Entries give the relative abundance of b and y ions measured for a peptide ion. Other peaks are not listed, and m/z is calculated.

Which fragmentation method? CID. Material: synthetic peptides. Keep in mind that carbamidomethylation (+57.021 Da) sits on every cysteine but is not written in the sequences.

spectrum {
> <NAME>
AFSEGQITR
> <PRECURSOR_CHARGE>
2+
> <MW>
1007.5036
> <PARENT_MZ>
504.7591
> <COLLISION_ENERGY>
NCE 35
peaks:
175.119(42) [y1]
219.113(245) [b2]
259.158(7) [y4++]
276.167(152) [y2]
287.669(1) [y5++]
306.145(75) [b3]
352.190(1) [y6++]
389.251(130) [y3]
395.706(216) [y7++]
435.187(69) [b4]
469.241(81) [y8++]
492.209(17) [b5]
517.309(88) [y4]
574.331(383) [y5]
620.267(45) [b6]
703.373(162) [y6]
733.352(86) [b7]
790.405(999) [y7]
834.399(50) [b8]
937.474(1) [y8]
}

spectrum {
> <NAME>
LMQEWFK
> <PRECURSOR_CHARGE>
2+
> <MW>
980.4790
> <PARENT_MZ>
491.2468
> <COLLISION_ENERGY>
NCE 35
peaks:
147.113(10) [y1]
245.132(165) [b2]
294.181(39) [y2]
369.184(55) [y5++]
373.190(43) [b3]
434.705(60) [y6++]
480.261(47) [y3]
502.233(16) [b4]
609.303(141) [y4]
688.312(25) [b5]
737.362(999) [y5]
835.381(41) [b6]
868.402(102) [y6]
}

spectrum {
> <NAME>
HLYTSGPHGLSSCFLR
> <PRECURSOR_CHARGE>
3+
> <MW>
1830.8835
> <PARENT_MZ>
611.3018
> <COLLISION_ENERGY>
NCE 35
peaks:
175.119(3) [y1]
218.139(1) [y3++]
251.150(144) [b2]
258.134(2) [b4++]
288.203(4) [y2]
298.155(1) [y4++]
301.650(1) [b5++]
330.161(3) [b6++]
378.687(3) [b7++]
385.187(8) [y6++]
414.214(17) [b3]
435.271(7) [y3]
447.217(117) [b8++]
470.239(3) [y8++]
475.728(141) [b9++]
515.261(6) [b4]
532.270(60) [b10++]
538.769(21) [y9++]
575.786(39) [b11++]
595.302(33) [y4]
602.293(47) [b5]
615.806(13) [y11++]
619.302(4) [b12++]
659.315(96) [b6]
659.322(96) [y12++]
682.334(43) [y5]
699.317(6) [b13++]
709.846(132) [y13++]
756.367(24) [b7]
769.366(128) [y6]
772.851(31) [b14++]
791.378(999) [y14++]
829.393(22) [b15++]
847.920(358) [y15++]
882.450(49) [y7]
893.426(7) [b8]
939.472(173) [y8]
950.448(1) [b9]
1063.532(1) [b10]
1076.531(16) [y9]
1150.564(1) [b11]
1173.583(7) [y10]
1230.605(4) [y11]
1237.596(1) [b12]
1317.637(3) [y12]
1418.685(1) [y13]
}

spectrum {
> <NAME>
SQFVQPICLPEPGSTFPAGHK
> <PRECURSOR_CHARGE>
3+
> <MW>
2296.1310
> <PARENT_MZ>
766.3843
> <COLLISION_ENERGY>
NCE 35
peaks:
216.098(12) [b2]
255.145(1) [y5++]
284.172(2) [y2]
341.193(4) [y3]
363.166(129) [b3]
379.203(2) [y7++]
412.230(5) [y4]
422.719(3) [y8++]
451.230(3) [y9++]
462.235(109) [b4]
499.756(121) [y10++]
509.283(24) [y5]
564.278(4) [y11++]
590.293(100) [b5]
612.804(118) [y12++]
656.352(14) [y6]
669.346(45) [y13++]
687.346(11) [b6]
749.361(160) [y14++]
757.399(72) [y7]
800.430(26) [b7]
805.903(18) [y15++]
844.431(12) [y8]
854.430(999) [y16++]
901.453(15) [y9]
918.459(357) [y17++]
960.461(21) [b8]
967.993(370) [y18++]
998.505(75) [y10]
1041.527(841) [y19++]
1073.545(38) [b9]
1105.557(3) [y20++]
1127.548(8) [y11]
1170.598(2) [b10]
1224.601(41) [y12]
1299.640(28) [b11]
1337.685(5) [y13]
1453.714(1) [b13]
1497.715(2) [y14]
1540.746(1) [b14]
1641.794(1) [b15]
1707.852(1) [y16]
}

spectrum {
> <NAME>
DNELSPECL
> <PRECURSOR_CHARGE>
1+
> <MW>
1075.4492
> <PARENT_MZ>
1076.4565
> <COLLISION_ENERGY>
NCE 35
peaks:
359.120(17) [b3]
421.175(10) [y3]
472.204(10) [b4]
518.228(999) [y4]
559.236(42) [b5]
605.260(314) [y5]
656.289(8) [b6]
718.344(65) [y6]
785.331(41) [b7]
847.387(23) [y7]
945.362(56) [b8]
961.430(10) [y8]
}

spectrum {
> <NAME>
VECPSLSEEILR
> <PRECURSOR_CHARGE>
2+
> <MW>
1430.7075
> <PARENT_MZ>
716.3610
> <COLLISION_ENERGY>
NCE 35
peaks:
229.118(29) [b2]
288.203(16) [y2]
373.706(2) [y6++]
389.149(193) [b3]
401.287(16) [y3]
430.248(2) [y7++]
486.202(9) [b4]
522.290(19) [y9++]
530.330(23) [y4]
573.234(10) [b5]
602.306(999) [y10++]
659.372(46) [y5]
666.827(30) [y11++]
686.318(87) [b6]
746.404(136) [y6]
773.350(20) [b7]
859.488(38) [y7]
902.392(12) [b8]
946.520(31) [y8]
1031.435(8) [b9]
1043.573(522) [y9]
1144.519(13) [b10]
1203.604(82) [y10]
1257.603(17) [b11]
1332.646(1) [y11]
}

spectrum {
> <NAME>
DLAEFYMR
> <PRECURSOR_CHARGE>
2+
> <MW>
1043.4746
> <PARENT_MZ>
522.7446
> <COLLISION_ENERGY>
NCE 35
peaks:
175.119(41) [y1]
229.118(377) [b2]
300.155(218) [b3]
306.159(96) [y2]
373.171(6) [y5++]
408.689(97) [y6++]
429.198(280) [b4]
465.231(20) [y7++]
469.223(259) [y3]
576.266(148) [b5]
616.291(490) [y4]
739.330(62) [b6]
745.334(469) [y5]
816.371(999) [y6]
870.370(81) [b7]
}

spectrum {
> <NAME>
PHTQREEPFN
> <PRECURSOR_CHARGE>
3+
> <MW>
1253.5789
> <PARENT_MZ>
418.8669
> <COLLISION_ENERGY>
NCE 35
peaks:
118.063(1) [b2++]
133.061(48) [y1]
232.616(1) [b4++]
235.119(3) [b2]
280.129(3) [y2]
310.667(3) [b5++]
336.167(1) [b3]
375.188(13) [b6++]
377.182(17) [y3]
396.188(1) [y6++]
439.709(116) [b7++]
460.217(1) [y7++]
488.236(45) [b8++]
506.225(1) [y4]
510.741(1) [y8++]
561.770(999) [b9++]
579.270(1) [y9++]
620.326(9) [b5]
635.267(1) [y5]
749.369(1) [b6]
791.368(1) [y6]
878.411(1) [b7]
}

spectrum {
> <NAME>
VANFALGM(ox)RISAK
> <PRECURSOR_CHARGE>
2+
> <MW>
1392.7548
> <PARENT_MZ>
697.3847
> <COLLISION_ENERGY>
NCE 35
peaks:
218.150(63) [y2]
285.156(176) [b3]
305.182(161) [y3]
361.205(67) [y6++]
418.266(136) [y4]
432.224(184) [b4]
446.258(126) [y8++]
481.776(41) [y9++]
488.755(98) [b9++]
503.261(229) [b5]
545.297(162) [b10++]
555.310(316) [y10++]
574.367(270) [y5]
588.813(91) [b11++]
612.332(872) [y11++]
616.345(178) [b6]
624.332(155) [b12++]
647.850(219) [y12++]
673.367(139) [b7]
721.403(138) [y6]
778.424(999) [y7]
820.402(37) [b8]
891.508(625) [y8]
962.545(469) [y9]
976.503(130) [b9]
1089.587(255) [b10]
1109.614(115) [y10]
1176.619(247) [b11]
1223.656(103) [y11]
1247.656(527) [b12]
}

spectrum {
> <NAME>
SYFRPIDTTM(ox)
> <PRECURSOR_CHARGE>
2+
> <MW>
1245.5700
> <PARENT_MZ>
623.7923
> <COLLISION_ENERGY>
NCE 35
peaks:
251.103(151) [b2]
267.101(310) [y2]
326.166(13) [b5++]
368.149(185) [y3]
398.171(70) [b3]
425.210(5) [y7++]
440.222(26) [b7++]
483.176(290) [y4]
490.745(31) [b8++]
498.745(232) [y8++]
541.269(122) [b9++]
554.272(797) [b4]
580.276(43) [y9++]
596.260(135) [y5]
651.325(13) [b5]
693.312(689) [y6]
764.409(823) [b6]
849.413(256) [y7]
879.436(474) [b7]
980.484(466) [b8]
996.482(405) [y8]
1081.531(999) [b9]
}

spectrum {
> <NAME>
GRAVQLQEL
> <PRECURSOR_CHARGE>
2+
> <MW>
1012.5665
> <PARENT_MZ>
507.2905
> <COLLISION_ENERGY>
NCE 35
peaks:
214.130(17) [b2]
256.651(2) [b5++]
261.145(144) [y2]
285.167(9) [b3]
313.193(9) [b6++]
377.222(90) [b7++]
384.235(146) [b4]
389.203(104) [y3]
441.743(999) [b8++]
478.780(23) [y8++]
512.294(62) [b5]
625.378(227) [b6]
630.346(85) [y5]
729.414(5) [y6]
753.437(631) [b7]
800.451(19) [y7]
882.479(81) [b8]
956.552(1) [y8]
}